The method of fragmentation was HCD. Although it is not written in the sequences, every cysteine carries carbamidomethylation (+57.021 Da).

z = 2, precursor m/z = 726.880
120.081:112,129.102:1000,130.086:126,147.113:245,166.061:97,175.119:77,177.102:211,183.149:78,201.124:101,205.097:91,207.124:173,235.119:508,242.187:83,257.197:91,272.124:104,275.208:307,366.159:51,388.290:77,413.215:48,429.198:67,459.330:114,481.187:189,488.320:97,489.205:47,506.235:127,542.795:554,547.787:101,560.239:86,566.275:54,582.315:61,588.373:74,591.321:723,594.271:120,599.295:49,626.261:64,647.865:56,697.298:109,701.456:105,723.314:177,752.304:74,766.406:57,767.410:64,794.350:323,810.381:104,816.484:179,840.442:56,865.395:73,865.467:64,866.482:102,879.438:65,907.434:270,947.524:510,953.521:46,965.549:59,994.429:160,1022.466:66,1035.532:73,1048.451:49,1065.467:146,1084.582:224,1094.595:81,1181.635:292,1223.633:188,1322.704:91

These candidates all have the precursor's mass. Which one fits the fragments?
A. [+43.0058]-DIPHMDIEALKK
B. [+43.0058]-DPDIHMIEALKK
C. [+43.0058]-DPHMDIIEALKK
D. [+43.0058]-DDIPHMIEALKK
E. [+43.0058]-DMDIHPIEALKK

A
Matching b and y ions: 19 for A, 11 for B, 11 for C, 11 for D and 11 for E.

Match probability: 99%
Assignments: 147.113 = y1, 275.208 = y2, 388.290 = y3, 459.330 = y4, 588.373 = y5, 701.456 = y6, 816.484 = y7, 947.524 = y8, 1084.582 = y9, 542.795 = y9^2, 1181.635 = y10, 591.321 = y10^2, 647.865 = y11^2, 272.124 = b2, 506.235 = b4, 752.304 = b6, 865.395 = b7, 994.429 = b8, 1065.467 = b9, 129.102 = y1-18, 130.086 = y1-17, 257.197 = y2-18, 582.315 = y10-18^2, 207.124 = internal PH-28, 235.119 = internal PH, 242.187 = internal LK, 366.159 = internal PHM, 429.198 = internal DIEA, 481.187 = internal PHMD, 489.205 = internal MDIE, 594.271 = internal PHMDI, 723.314 = internal PHMDIE